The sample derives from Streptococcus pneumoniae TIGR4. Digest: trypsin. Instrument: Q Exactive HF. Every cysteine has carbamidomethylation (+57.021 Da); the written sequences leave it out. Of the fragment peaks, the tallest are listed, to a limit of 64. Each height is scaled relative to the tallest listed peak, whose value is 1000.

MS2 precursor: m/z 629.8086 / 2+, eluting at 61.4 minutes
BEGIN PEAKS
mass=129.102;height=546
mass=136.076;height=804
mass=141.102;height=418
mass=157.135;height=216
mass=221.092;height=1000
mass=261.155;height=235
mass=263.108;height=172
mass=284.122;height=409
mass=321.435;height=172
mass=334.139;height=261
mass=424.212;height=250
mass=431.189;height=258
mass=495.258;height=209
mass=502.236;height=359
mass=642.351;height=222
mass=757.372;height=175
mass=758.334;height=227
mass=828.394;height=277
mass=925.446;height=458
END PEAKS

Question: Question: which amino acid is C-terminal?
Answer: Lysine, i.e. K.

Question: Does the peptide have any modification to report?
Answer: Nope.

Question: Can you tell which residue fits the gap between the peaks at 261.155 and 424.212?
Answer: Measured gap 163.057 versus residue mass 163.063: a match to tyrosine (Y).

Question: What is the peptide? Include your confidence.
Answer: YGLPADFAYNK
How sure: 99%
Competing matches: none

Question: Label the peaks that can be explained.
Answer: 261.155 is y2, 424.212 is y3, 495.258 is y4, 828.394 is y7, 925.446 is y8, 221.092 is b2, 129.102 is y1-H2O, 334.139 is int(ADF), 136.076 is immonium Y

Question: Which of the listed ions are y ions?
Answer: y2, y3, y4, y7 and y8.